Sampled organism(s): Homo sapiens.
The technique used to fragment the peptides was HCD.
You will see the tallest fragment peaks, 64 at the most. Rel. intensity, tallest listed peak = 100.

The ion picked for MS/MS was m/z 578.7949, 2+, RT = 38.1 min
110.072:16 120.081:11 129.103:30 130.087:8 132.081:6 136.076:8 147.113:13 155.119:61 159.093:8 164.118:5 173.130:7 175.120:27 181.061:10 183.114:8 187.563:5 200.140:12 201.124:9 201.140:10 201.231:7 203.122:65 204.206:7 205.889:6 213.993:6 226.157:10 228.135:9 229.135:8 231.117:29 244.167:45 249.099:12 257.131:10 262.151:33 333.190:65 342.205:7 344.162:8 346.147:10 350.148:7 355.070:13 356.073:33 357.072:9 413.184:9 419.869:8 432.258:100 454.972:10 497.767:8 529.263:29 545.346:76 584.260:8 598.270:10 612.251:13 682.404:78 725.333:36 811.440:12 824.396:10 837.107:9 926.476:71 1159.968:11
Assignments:
| m/z | ion |
|---|---|
| 110.072 | immonium H |
| 175.120 | y1 |
| 203.122 | a2 |
| 231.117 | b2 |
| 262.151 | y2 |
| 333.190 | y3 |
| 346.147 | b3 |
| 432.258 | y4 |
| 529.263 | y9++ |
| 545.346 | y5 |
| 612.251 | b5 |
| 682.404 | y6 |
| 725.333 | b6 |
| 811.440 | y7 |
| 824.396 | b7 |
| 926.476 | y8 |
Assignment: VMDEHLVASR, 0.99
Modifications: none; Formula: C48H81N15O16S; Precursor mass error: +4.0 ppm; Intensity explained: 58%; Bond coverage: 9 of 9; Measured neutral mass: 1155.575 Da